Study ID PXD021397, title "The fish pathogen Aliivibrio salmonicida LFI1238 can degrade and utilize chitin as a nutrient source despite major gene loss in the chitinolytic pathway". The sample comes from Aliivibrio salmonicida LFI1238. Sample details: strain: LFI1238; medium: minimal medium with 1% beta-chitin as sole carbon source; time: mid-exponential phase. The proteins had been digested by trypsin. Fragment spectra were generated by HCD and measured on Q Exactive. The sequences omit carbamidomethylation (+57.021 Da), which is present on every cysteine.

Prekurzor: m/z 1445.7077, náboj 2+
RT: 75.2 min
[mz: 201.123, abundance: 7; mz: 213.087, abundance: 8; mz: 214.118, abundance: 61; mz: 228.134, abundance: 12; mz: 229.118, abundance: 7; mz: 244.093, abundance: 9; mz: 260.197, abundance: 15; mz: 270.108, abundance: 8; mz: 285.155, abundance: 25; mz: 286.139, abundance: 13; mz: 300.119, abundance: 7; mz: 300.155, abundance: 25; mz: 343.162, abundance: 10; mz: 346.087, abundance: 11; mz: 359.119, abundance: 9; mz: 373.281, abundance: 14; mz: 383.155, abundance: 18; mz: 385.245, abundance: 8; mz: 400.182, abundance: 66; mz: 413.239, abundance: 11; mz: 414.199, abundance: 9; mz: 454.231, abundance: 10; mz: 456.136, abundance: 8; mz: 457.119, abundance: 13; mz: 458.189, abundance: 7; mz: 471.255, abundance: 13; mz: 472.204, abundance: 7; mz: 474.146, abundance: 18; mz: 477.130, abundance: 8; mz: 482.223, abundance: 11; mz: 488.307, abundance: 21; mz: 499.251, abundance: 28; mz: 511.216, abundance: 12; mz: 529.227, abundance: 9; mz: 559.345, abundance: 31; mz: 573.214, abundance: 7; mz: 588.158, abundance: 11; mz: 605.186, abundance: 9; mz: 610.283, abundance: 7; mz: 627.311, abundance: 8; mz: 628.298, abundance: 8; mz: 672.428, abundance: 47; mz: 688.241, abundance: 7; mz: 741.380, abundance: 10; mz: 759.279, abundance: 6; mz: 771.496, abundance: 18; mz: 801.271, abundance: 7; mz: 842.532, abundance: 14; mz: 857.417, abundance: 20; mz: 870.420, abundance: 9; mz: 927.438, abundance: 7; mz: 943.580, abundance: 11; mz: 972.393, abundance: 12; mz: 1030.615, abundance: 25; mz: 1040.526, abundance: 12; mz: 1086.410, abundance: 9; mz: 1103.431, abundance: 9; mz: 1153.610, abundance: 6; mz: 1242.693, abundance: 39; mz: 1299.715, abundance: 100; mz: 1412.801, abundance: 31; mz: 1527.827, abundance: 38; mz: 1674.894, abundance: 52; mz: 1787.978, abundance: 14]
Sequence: NVADVQDDDMIFDLGPDSTAVLADIIK (high, 99%)
Elemental formula: C125H200N30O46S | Precursor mass error: +1.9 ppm | Backbone bonds with an ion: 21 of 26 | Species: Aliivibrio salmonicida | Precursor neutral mass: 2889.401 Da | Order not fixed by the main ion series: N1-V2, P16-D17, I26-K27
Peak identities: y13 1299.715 | b4 400.182 | b2 214.118 | y16 1674.894 | y6 672.428 | y12 1242.693 | y15 1527.827 | y14 1412.801 | y5 559.345 | b5 499.251 | b3 285.155 | y10 1030.615 | int LAD 300.155 | y4 488.307 | b4-NH3 383.155 | int QDDD 474.146 | y7 771.496 | y2 260.197 | y17 1787.978 | y8 842.532 | y3 373.281 | int VAD 286.139 | a5 471.255 | int VQ 228.134 | b9 972.393 | int LADI 413.239 | b5-NH3 482.223 | int DDD 346.087 | y9 943.580 | int DVQ 343.162 | int QD 244.093 | int QDD 359.119 | int ADVQ 414.199 | b10-NH3 1086.410 | b10 1103.431 | b6 627.311 | int TAVL 385.245 | int DDDM 477.130 | int GPD 270.108 | int PD 213.087 | int DVQD 458.189 | int PDSTA 472.204 | int PDS 300.119 | int DL-CO 201.123 | int DL 229.118 | b6-NH3 610.283